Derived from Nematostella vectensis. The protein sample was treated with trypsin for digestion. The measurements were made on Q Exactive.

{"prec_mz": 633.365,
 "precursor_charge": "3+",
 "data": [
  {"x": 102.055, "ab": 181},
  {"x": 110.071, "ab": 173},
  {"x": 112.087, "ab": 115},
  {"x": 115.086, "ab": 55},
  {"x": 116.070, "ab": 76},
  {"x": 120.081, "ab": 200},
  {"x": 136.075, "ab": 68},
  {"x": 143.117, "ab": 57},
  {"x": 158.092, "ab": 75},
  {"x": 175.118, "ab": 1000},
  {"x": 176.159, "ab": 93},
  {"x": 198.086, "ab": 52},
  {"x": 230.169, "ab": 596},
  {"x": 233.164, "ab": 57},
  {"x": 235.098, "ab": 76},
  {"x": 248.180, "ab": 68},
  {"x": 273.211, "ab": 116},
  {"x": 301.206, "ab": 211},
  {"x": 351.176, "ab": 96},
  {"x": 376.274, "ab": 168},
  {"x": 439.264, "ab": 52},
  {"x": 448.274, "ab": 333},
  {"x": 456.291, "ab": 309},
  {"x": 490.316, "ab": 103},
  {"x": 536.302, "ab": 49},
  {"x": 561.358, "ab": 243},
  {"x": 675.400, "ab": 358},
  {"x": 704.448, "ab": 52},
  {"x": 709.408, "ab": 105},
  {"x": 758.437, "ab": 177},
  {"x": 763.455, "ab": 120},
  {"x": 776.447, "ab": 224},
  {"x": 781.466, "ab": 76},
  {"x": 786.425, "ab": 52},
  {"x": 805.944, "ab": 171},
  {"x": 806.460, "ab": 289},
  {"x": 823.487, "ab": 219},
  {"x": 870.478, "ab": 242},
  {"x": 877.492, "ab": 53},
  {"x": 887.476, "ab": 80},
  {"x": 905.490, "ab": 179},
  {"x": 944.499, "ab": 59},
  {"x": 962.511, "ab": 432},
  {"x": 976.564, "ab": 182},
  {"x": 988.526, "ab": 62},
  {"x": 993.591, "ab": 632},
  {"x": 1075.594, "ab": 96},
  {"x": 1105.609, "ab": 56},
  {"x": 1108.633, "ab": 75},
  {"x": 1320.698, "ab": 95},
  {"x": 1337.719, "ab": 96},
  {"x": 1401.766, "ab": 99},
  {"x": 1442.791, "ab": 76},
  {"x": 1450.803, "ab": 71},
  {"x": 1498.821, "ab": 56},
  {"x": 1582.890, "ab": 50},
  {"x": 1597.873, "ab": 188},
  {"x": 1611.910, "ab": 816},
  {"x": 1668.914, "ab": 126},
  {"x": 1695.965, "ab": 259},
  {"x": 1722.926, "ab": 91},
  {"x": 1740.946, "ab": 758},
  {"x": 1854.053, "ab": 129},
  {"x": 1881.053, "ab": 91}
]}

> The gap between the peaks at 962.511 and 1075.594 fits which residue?
Gap 113.083: leucine or isoleucine (L/I), residue mass 113.084.

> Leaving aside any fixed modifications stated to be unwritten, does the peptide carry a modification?
Affirmative: a TMT 6/10/11-plex tag on the N-terminus.

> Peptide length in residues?
15 residues.

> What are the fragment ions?
175.118 y1 +R, 456.291 y4 +PAI, 823.487 y7 +PNR, 993.591 y9 +GL, 1337.719 y12 +NTE, 1450.803 y13 +I, 1597.873 y14 +F, 301.206 b1 +(tmt)-A, 448.274 b2 +F, 561.358 b3 +I, 675.400 b4 +N, 776.447 b5 +T, 905.490 b6 +E, 962.511 b7 +G, 1075.594 b8 +L, 1442.791 b11 +PNR, 805.944 b13++ +PA, 158.092 y1-NH3, 439.264 y4-NH3, 709.408 y6-NH3, 806.460 y7-NH3, 976.564 y9-NH3, 1105.609 y10-NH3, 1320.698 y12-NH3, 758.437 b5-H2O, 887.476 b6-H2O, 944.499 b7-H2O, 273.211 a1, 877.492 a6, 102.055 imm E, 112.087 imm R-NH3, 120.081 imm F, 230.169 cleaved tag

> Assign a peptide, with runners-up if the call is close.
(tmt)-AFINTEGLPNRPAIR
Est. probability: 99%
Could also be: -